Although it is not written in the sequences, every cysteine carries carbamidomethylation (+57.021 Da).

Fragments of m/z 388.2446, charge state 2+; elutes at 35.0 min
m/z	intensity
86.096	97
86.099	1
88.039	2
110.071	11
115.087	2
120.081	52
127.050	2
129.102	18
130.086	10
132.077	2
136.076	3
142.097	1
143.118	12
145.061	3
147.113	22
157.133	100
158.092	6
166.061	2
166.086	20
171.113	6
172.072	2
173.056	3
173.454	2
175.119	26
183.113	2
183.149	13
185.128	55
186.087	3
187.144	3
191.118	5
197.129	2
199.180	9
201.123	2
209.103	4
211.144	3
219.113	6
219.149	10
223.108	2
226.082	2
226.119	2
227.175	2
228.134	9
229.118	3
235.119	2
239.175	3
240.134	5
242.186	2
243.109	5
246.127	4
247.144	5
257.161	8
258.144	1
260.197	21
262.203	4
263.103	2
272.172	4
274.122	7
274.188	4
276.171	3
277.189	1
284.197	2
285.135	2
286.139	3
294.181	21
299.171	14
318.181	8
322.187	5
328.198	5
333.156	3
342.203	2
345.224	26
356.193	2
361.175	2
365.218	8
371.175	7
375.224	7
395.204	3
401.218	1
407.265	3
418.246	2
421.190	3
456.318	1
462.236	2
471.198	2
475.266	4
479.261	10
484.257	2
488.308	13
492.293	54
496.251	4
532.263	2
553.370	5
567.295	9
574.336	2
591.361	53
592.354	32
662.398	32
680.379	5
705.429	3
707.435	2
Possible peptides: {"LAVFAVR": "99%"}
Modified residues: none
Elemental formula: C37H62N10O8
Calculated monoisotopic mass: 774.4752 Da
Bond coverage: 6 of 6
Taxon: Escherichia coli
Observed mass: 774.475 Da
Explained peaks: 86.096 imm. L/I | 120.081 imm. F | 143.118 int(AV-CO) | 157.133 a2 | 158.092 y1-NH3 | 171.113 int(AV) | 175.119 y1 | 185.128 b2 | 191.118 int(FA-CO) | 219.113 int(FA) | 219.149 int(VF-CO) | 247.144 int(VF) | 257.161 y2-NH3 | 274.188 y2 | 284.197 b3 | 318.181 int(AVF) | 328.198 y3-NH3 | 345.224 y3 | 475.266 y4-NH3 | 492.293 y4 | 574.336 y5-NH3 | 591.361 y5 | 662.398 y6

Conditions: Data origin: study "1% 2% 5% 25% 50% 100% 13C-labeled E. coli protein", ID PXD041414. The sample material stems from Escherichia coli. Sample conditions: material: cells; medium: M9 minimal medium with glucose; extract: TCA-acetone protein extract, FASP tryptic digest; treatment: 13C-glucose labelling; dose: 5% 13C atom abundance. The enzyme used for digestion was trypsin. Fragment spectra were generated by HCD and measured on Orbitrap Fusion.